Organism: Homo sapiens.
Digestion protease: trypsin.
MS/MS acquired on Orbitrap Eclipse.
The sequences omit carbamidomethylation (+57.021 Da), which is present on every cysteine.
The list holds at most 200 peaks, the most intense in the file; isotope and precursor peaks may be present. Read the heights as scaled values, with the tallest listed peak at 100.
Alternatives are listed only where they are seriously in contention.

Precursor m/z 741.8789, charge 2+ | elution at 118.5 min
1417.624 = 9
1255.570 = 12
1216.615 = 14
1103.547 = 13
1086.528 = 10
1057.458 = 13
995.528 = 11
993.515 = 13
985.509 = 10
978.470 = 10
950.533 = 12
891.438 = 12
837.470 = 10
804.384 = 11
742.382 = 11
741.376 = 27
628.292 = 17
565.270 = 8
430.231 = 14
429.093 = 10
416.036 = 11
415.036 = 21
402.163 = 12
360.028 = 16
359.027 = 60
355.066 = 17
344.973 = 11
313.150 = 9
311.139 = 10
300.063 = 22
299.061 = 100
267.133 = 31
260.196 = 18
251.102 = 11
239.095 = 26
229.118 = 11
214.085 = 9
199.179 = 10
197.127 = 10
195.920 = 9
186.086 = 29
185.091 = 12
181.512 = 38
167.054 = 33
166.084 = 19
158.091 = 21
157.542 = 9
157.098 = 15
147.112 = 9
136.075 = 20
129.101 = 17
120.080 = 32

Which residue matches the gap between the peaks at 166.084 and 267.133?
The gap equals 101.049 and corresponds to threonine (T), which has a residue mass of 101.048.

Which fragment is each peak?
120.080 (immonium F), 158.091 (a2), 166.084 (y1), 186.086 (b2), 267.133 (y2), 402.163 (b4), 837.470 (y7), 1086.528 (b10-NH3), 1103.547 (b10), 1216.615 (b11)

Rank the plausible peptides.
NASEMIDKLTLTF (near certain)

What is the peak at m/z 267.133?
You are looking at y2 at m/z 267.133, which corresponds to the last 2 residues (TF), charge 1+.